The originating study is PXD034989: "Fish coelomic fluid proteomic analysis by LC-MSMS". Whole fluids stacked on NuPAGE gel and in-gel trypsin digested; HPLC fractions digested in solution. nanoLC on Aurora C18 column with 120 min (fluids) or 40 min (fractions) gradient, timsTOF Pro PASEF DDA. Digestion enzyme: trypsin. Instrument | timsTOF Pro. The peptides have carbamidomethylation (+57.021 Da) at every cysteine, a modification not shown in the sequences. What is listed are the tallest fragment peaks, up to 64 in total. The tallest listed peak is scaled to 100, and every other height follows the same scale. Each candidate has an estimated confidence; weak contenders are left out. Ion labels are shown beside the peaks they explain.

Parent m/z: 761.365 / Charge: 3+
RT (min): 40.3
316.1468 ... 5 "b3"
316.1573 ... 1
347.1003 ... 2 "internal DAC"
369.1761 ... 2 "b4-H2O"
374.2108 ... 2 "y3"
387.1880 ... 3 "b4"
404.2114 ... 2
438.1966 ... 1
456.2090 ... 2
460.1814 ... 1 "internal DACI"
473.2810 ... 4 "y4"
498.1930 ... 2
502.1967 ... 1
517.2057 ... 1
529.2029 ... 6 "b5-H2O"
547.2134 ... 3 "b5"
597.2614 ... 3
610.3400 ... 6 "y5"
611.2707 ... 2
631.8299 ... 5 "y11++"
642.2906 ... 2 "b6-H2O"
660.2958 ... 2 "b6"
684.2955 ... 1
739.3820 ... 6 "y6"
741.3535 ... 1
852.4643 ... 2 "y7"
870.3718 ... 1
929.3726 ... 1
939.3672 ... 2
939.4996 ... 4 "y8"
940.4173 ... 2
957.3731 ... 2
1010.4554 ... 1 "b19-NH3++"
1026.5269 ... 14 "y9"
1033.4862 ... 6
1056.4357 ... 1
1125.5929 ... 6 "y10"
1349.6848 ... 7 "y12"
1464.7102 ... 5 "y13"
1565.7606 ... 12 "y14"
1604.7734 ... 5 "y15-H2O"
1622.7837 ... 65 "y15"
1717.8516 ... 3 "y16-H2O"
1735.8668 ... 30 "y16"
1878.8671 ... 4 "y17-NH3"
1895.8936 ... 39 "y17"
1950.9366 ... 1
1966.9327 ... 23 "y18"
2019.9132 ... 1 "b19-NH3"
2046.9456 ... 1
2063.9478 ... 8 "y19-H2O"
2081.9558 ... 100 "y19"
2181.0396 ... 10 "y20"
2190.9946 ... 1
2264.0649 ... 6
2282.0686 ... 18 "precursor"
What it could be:
#1 TVDACIGTDSHVSSLEHVQAR | 99%
Modified residues: only the fixed ones; Molecular formula: C93H152N30O35S; Theoretical neutral mass: 2281.0757 Da; Matched intensity: 91%; Backbone bonds with an ion: 18 of 20; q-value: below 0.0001; Precursor neutral mass: 2281.073 Da